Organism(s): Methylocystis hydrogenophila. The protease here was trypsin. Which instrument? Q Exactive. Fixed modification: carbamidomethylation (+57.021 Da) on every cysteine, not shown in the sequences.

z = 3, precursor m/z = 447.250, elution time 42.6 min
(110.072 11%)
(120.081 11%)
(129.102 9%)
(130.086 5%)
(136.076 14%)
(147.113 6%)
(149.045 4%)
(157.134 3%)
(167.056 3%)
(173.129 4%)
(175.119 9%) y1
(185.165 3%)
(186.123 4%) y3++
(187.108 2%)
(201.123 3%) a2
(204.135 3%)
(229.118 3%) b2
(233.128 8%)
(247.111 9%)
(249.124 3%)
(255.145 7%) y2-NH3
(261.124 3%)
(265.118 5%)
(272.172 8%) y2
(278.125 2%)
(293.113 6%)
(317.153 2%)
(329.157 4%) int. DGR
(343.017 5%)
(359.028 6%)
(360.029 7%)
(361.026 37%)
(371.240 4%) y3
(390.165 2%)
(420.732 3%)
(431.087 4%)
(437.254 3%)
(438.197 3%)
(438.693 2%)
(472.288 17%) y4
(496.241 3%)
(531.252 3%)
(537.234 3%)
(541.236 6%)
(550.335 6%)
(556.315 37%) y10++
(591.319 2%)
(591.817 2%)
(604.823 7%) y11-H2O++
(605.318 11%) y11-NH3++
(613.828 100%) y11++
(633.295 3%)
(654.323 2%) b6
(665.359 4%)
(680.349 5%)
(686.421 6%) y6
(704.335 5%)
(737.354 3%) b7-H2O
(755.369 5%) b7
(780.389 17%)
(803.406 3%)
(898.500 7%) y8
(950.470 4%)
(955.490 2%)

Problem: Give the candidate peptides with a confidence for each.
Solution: LDGRPDTLTVPR (firm, 99%)

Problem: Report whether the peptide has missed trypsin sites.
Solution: No missed sites.

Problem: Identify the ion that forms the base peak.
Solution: The ion y11++ gives the peak at m/z 613.828; it corresponds to the last 11 residues (DGRPDTLTVPR), charge 2+.